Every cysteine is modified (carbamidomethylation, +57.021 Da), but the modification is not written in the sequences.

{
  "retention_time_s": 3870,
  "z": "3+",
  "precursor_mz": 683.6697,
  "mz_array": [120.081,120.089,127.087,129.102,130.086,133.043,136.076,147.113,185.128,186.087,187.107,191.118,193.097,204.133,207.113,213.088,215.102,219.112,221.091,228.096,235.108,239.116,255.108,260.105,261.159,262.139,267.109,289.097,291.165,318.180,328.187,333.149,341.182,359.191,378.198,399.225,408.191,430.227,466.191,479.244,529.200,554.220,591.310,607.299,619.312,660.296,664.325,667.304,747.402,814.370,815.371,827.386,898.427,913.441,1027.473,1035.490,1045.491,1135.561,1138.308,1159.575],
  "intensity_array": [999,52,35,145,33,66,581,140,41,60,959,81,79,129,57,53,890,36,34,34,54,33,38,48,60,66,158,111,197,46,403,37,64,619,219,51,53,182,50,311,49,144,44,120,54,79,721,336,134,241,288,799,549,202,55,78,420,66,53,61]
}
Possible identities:
  DVLAGYNGTIFAYGQTSSGK (0.99)
Chemical formula: C91H137N23O31; Matched intensity: 71%; Bond coverage: 14 of 19; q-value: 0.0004; Protein match: Kinesin heavy chain isoform 5A (KIF5A, Q12840); Protein positions: 73-92; Species: Homo sapiens; Neutral mass: 2047.987 Da; Order not fixed by the main ion series: D1-V2, G5-Y6, N7-I10
Annotation:
| m/z | ion |
|---|---|
| 120.081 | immonium F |
| 129.102 | y1-H2O |
| 130.086 | y1-NH3 |
| 136.076 | immonium Y |
| 147.113 | y1 |
| 185.128 | int. LA |
| 186.087 | int. GQ |
| 187.107 | a2 |
| 191.118 | int. FA-CO |
| 193.097 | int. GY-CO |
| 204.133 | y2 |
| 207.113 | int. AY-CO |
| 215.102 | b2 |
| 219.112 | int. FA |
| 221.091 | int. GY |
| 235.108 | int. AY |
| 261.159 | int. IF |
| 291.165 | y3 |
| 328.187 | b3 |
| 378.198 | y4 |
| 399.225 | b4 |
| 479.244 | y5 |
| 591.310 | a6 |
| 607.299 | y6 |
| 619.312 | b6 |
| 664.325 | y7 |
| 827.386 | y8 |
| 898.427 | y9 |
| 1027.473 | y10-H2O |
| 1045.491 | y10 |

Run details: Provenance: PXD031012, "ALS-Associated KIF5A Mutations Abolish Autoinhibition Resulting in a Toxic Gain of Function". The material is from Homo sapiens. The study asks how ALS-linked KIF5A mutations causing exon 27 skipping alter the motor protein's function and interactions. V5-tagged wild-type KIF5A or the ALS mutant lacking exon 27 was expressed in a neuroblastoma cell line, immunoprecipitated, and its interacting proteins were identified by LC-MS/MS. Anti-V5 immunoprecipitation from transfected SK-N-AS lysates, soft elution, short SDS-PAGE, in-gel trypsin digestion; nanoAcquity C18 nanoLC, 90 min gradient, Q Exactive positive ESI, top-10 DDA with HCD. Recorded for this sample: strain: SK-N-AS; material: cell lysate; genotype: V5-KIF5A wild type; treatment: anti-V5 immunoprecipitation; time: 24 h after transfection; extract: V5 immunoprecipitate eluate; method: nanoLC C18, positive mode, DDA, Q Exactive. The protein sample was treated with trypsin for digestion.